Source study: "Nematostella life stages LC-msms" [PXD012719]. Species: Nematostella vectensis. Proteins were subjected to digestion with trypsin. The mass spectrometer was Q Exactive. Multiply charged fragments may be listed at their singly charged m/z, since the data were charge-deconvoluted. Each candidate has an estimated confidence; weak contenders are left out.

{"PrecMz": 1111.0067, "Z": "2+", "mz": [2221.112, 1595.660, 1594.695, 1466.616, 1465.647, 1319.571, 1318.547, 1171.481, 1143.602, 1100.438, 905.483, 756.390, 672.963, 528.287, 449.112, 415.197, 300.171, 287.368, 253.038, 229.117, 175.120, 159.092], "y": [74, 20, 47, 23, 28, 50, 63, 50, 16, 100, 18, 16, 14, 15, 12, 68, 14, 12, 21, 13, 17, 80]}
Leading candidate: DLWLVEFFAPWC(cam)GHC(cam)QR
How sure: 99%
Next best: nothing close
PTMs: carbamidomethylation on C12 and carbamidomethylation on C15
Intensity explained: 66%
Bonds covered: 9 of 16
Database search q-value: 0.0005
Protein's organism: Nematostella vectensis
Neutral mass: 2219.999 Da
Identified fragments: 159.092: immonium W | 175.120: y1 | 229.117: b2 | 300.171: int. LW | 415.197: b3 | 528.287: b4 | 756.390: b6 | 1100.438: y8 | 1171.481: y9 | 1318.547: y10 | 1465.647: y11 | 1594.695: y12